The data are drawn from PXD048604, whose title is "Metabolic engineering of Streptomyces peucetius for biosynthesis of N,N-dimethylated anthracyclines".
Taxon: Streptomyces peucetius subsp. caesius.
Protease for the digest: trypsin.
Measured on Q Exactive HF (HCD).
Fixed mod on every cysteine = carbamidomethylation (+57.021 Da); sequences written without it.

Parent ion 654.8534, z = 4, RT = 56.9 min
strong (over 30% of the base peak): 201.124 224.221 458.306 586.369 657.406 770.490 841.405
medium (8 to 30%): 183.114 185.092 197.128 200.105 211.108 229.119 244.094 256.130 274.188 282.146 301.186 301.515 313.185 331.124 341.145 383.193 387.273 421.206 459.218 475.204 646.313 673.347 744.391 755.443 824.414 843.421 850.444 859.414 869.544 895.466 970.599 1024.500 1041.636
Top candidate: EVATKTNDIAGDGTTTATVLAQALVR
Match confidence: 0.90
Molecular formula: C110H190N32O41; Calculated mass: 2615.3766 Da; Cleavages seen: 11 of 25; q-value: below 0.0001; Source protein: Chaperonin GroEL (groL, A0ABY6IDB0); Observed mass: 2615.384 Da
Ions assigned: 200.11 = internal AQ | 201.12 = a2 | 211.11 = b2-H2O | 229.12 = b2 | 244.09 = internal AGD | 274.19 = y2 | 282.15 = b3-H2O | 301.19 = internal ATK | 313.19 = internal LAQ | 331.12 = internal TND | 383.19 = b4-H2O | 387.27 = y3 | 421.21 = b8-H2O^2 | 458.31 = y4 | 459.22 = internal KTND | 586.37 = y5 | 657.41 = y6 | 744.39 = b7 | 770.49 = y7 | 841.41 = b8-H2O | 859.41 = b8 | 970.60 = y9 | 1041.64 = y10